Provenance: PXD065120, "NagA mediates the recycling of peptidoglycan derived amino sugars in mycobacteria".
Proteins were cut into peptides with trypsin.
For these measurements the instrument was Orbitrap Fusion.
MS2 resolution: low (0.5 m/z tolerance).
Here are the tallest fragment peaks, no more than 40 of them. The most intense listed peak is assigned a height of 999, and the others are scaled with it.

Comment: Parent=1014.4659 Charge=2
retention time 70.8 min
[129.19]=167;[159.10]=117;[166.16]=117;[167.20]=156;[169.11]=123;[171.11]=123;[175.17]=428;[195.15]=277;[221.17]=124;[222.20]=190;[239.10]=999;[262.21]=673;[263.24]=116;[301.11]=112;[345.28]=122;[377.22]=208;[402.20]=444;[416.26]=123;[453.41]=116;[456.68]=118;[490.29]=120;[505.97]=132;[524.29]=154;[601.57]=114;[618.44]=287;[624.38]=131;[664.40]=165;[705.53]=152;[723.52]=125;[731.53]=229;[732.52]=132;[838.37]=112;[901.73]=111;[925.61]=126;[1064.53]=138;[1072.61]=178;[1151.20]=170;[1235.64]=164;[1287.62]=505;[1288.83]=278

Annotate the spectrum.
175.17 y1; 345.28 y3; 416.26 y4; 624.38 y6; 723.52 y7; 838.37 y8; 925.61 y9; 1072.61 y10; 1235.64 y11; 618.44 y11²⁺; 239.10 b2; 402.20 b3; 664.40 b5; 705.53 y7-H2O; 731.53 y13-H2O²⁺; 221.17 b2-H2O; 1287.62 b10-H2O

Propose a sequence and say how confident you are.
THYFDEYFSDVAHAGIR
Confidence: 0.99

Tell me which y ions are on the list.
y1, y3, y4, y6, y7, y8, y9, y10 and y11.

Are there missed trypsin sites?
No missed cleavages.

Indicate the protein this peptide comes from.
Putative S-adenosyl-L-methionine-dependent methyltransferase MSMEG_0093 (MSMEG_0093, A0QNM1), residues 90 to 106.

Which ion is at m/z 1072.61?
m/z 1072.61 = y10; the last 10 residues (FSDVAHAGIR), charge 1+.